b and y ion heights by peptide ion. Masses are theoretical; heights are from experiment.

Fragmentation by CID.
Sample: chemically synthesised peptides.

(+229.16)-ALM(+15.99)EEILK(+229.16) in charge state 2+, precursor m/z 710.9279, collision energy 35
301.207; 450 <b1>
376.276; 799 <y1>
414.291; 549 <b2>
430.768; 30 <y5^2>
489.360; 819 <y2>
504.286; 30 <y6^2>
561.327; 999 <b3>
602.444; 749 <y3>
690.369; 609 <b4>
731.486; 450 <y4>
819.412; 400 <b5>
860.529; 410 <y5>
932.496; 370 <b6>
1007.564; 290 <y6>
1045.580; 470 <b7>
1120.649; 240 <y7>

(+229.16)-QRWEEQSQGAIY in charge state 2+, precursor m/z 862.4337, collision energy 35
514.330; 20 <b2>
543.780; 10 <b6^2>
587.296; 30 <b7^2>
638.314; 20 <y6>
651.325; 110 <b8^2>
679.836; 280 <b9^2>
700.409; 20 <b3>
715.355; 999 <b10^2>
771.897; 669 <b11^2>
829.452; 70 <b4>
958.494; 50 <b5>
1086.553; 40 <b6>
1173.585; 30 <b7>
1301.644; 30 <b8>
1358.665; 10 <b9>
1429.702; 50 <b10>

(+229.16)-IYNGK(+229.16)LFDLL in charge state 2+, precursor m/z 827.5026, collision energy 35
343.254; 30 <b1>
506.318; 20 <b2>
517.824; 40 <b5^2>
574.366; 30 <b6^2>
574.847; 10 <y8^2>
620.361; 10 <b3>
647.900; 80 <b7^2>
656.379; 20 <y9^2>
705.413; 999 <b8^2>
761.955; 190 <b9^2>
1034.640; 20 <b5>
1148.688; 20 <y8>
1311.751; 50 <y9>

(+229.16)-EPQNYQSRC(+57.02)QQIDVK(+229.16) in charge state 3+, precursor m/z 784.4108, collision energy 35
359.213; 213 <b1>
376.276; 85 <y1>
475.344; 468 <y2>
584.324; 21 <b3>
590.371; 106 <y3>
616.815; 42 <b8^2>
681.872; 21 <y9^2>
696.830; 42 <b9^2>
698.367; 64 <b4>
703.455; 64 <y4>
745.901; 42 <y10^2>
760.859; 64 <b10^2>
824.889; 85 <b11^2>
827.433; 64 <y11^2>
831.514; 21 <y5>
861.430; 42 <b5>
884.454; 64 <y12^2>
938.944; 872 <b13^2>
959.572; 21 <y6>
988.478; 128 <b14^2>
989.489; 64 <b6>
997.010; 999 <y14^2>
1076.521; 21 <b7>
1119.603; 21 <y7>
1520.711; 21 <b10>

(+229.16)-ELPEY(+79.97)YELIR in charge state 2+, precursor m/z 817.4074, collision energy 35
288.203; 40 <y2>
359.213; 519 <b1>
401.287; 120 <y3>
472.297; 539 <b2>
530.330; 30 <y4>
569.350; 20 <b3>
581.763; 20 <y8^2>
638.305; 20 <y9^2>
693.393; 30 <y5>
698.392; 160 <b4>
936.423; 170 <y6>
941.422; 110 <b5>
1065.465; 30 <y7>
1104.485; 60 <b6>
1162.518; 999 <y8>
1233.528; 220 <b7>
1275.602; 390 <y9>
1346.612; 130 <b8>
1459.696; 180 <b9>

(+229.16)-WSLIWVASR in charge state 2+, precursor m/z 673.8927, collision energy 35
262.151; 30 <y2>
333.188; 60 <y3>
416.250; 300 <b1>
432.257; 100 <y4>
503.282; 250 <b2>
616.366; 490 <b3>
618.336; 410 <y5>
729.450; 979 <b4>
731.420; 320 <y6>
844.504; 270 <y7>
915.529; 619 <b5>
931.536; 999 <y8>
1014.597; 400 <b6>
1085.635; 230 <b7>
1172.667; 170 <b8>

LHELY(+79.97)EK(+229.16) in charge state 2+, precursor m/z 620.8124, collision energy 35
251.150; 839 <b2>
376.276; 260 <y1>
380.193; 629 <b3>
493.277; 180 <b4>
495.741; 10 <y5^2>
505.318; 290 <y2>
564.270; 999 <y6^2>
736.307; 210 <b5>
748.348; 589 <y3>
861.432; 869 <y4>
865.349; 150 <b6>
990.475; 50 <y5>

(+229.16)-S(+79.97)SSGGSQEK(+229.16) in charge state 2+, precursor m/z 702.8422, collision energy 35
360.708; 30 <y4^2>
376.276; 360 <y1>
389.219; 30 <y5^2>
397.169; 110 <b1>
461.246; 20 <y7^2>
484.201; 30 <b2>
504.762; 30 <y8^2>
505.318; 190 <y2>
571.233; 40 <b3>
628.254; 60 <b4>
633.377; 80 <y3>
685.276; 999 <b5>
720.409; 130 <y4>
772.308; 30 <b6>
777.430; 130 <y5>
834.452; 210 <y6>
900.366; 70 <b7>
921.484; 120 <y7>
1008.516; 240 <y8>
1029.409; 90 <b8>

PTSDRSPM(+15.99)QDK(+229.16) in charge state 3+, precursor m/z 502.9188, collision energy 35
199.108; 70 <b2>
376.276; 80 <y1>
401.167; 30 <b4>
432.228; 60 <y5^2>
444.698; 40 <b8^2>
475.744; 110 <y6^2>
491.303; 440 <y2>
553.795; 80 <y7^2>
557.268; 20 <b5>
566.240; 40 <b10^2>
611.308; 40 <y8^2>
619.361; 70 <y3>
644.300; 30 <b6>
654.824; 999 <y9^2>
705.348; 549 <y10^2>

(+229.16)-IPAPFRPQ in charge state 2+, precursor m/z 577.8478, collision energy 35
244.129; 20 <y2>
322.679; 10 <y5^2>
343.254; 430 <b1>
456.287; 150 <b6^2>
504.813; 30 <b7^2>
511.344; 70 <b3>
547.299; 20 <y4>
644.352; 30 <y5>
755.465; 10 <b5>
812.441; 999 <y7>

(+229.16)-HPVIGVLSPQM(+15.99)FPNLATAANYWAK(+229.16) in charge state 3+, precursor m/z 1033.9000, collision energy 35
338.721; 29 <b4^2>
367.229; 147 <b1>
376.276; 235 <y1>
416.766; 29 <b6^2>
447.313; 235 <y2>
464.282; 15 <b2>
473.308; 118 <b7^2>
516.824; 29 <b8^2>
526.790; 29 <y7^2>
563.350; 118 <b3>
565.350; 29 <b9^2>
629.379; 147 <b10^2>
633.392; 353 <y3>
669.374; 44 <y10^2>
676.434; 235 <b4>
702.897; 382 <b11^2>
726.396; 15 <y11^2>
733.456; 132 <b5>
774.922; 206 <y12^2>
776.431; 411 <b12^2>
796.456; 294 <y4>
824.958; 44 <b13^2>
832.524; 426 <b6>
848.456; 206 <y13^2>
881.979; 220 <b14^2>
910.498; 588 <y5>
921.974; 103 <y14^2>
938.521; 999 <b15^2>
945.608; 705 <b7>
974.040; 602 <b16^2>
981.536; 676 <y6>
986.003; 147 <y15^2>
1024.564; 118 <b17^2>
1034.530; 15 <y16^2>
1052.573; 543 <y7>
1060.082; 206 <b18^2>
1078.046; 397 <y17^2>
1095.601; 455 <b19^2>
1129.693; 29 <b9>
1134.588; 88 <y18^2>
1152.622; 353 <b20^2>
1153.620; 793 <y8>
1184.122; 44 <y19^2>
1212.633; 118 <y20^2>
1224.657; 485 <y9>
1234.154; 617 <b21^2>
1257.752; 162 <b10>
1269.175; 44 <y21^2>
1318.709; 59 <y22^2>
1327.194; 279 <b22^2>
1337.741; 103 <y10>
1362.712; 338 <b23^2>
1367.235; 44 <y23^2>
1404.787; 132 <b11>
1451.784; 73 <y11>
1548.837; 485 <y12>
1551.855; 397 <b12>
1695.906; 73 <y13>
1876.035; 15 <b15>

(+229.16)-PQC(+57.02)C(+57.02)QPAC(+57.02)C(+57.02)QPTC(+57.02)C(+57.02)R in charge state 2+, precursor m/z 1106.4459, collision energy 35
455.282; 80 <b2>
495.180; 30 <y3>
596.228; 20 <y4>
615.312; 80 <b3>
693.281; 390 <y5>
775.343; 150 <b4>
821.339; 70 <y6>
903.401; 709 <b5>
981.370; 150 <y7>
1000.454; 50 <b6>
1071.491; 270 <b7>
1141.401; 220 <y8>
1212.438; 60 <y9>
1231.522; 150 <b8>
1309.490; 999 <y10>
1391.553; 120 <b9>
1437.549; 130 <y11>
1519.611; 480 <b10>
1597.580; 120 <y12>
1616.664; 10 <b11>
1717.712; 60 <b12>
1757.610; 130 <y13>
1877.742; 20 <b13>
1885.669; 20 <y14>